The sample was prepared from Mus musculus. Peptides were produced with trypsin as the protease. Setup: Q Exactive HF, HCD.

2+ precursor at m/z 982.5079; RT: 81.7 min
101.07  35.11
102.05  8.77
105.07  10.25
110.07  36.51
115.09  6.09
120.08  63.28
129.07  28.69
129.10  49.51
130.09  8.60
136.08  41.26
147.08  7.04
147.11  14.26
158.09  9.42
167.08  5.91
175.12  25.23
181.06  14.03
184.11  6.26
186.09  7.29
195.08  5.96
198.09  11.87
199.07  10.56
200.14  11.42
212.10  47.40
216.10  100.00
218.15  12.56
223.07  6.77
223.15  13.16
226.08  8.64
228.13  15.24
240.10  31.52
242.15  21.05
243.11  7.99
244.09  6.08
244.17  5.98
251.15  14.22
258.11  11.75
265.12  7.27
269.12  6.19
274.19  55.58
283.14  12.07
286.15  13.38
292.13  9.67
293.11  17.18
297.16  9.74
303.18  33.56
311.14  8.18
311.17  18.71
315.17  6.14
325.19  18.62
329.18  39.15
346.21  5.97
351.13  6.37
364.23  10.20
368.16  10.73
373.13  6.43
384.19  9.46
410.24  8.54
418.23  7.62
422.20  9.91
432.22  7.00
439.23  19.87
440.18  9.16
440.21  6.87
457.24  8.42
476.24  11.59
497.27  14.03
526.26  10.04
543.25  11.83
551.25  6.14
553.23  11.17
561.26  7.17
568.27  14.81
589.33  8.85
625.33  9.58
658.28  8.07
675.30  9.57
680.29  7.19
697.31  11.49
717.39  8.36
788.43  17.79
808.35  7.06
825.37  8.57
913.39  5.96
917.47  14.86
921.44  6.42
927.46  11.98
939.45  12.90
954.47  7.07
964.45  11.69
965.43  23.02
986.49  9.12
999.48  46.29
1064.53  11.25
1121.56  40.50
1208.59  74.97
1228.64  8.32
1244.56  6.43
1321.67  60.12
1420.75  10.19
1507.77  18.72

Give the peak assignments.
216.10 b2, 1208.59 y11, 120.08 F immonium, 1321.67 y12, 274.19 y2, 1121.56 y10, 329.18 b3, 101.07 Q immonium, 175.12 y1, 439.23 b4-18, 1507.77 y14, 311.17 b3-18, 788.43 y7, 917.47 y8, 198.09 b2-18, 476.24 y4, 1064.53 y9, 199.07 b2-17, 1420.75 y13, 526.26 b5-18, 297.16 QSV-18 internal, 292.13 SGF internal, 625.33 b6-18, 158.09 y1-17, 589.33 y5, 102.05 E immonium, 457.24 b4, 717.39 y6, 440.21 b4-17, 315.17 QSV internal

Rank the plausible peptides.
SQIQSVISGFEAQLSDVR
ID confidence: 99%

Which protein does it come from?
Keratin, type I cytoskeletal 19 (Krt19, P19001), residues 339 to 356.

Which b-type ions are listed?
b2, b3 and b4.

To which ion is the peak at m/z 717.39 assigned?
That's y6 at m/z 717.39, in other words the last 6 residues (QLSDVR), charge 1+.

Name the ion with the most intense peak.
m/z 216.10 is assigned as b2, that is, the first 2 residues (SQ), charge 1+.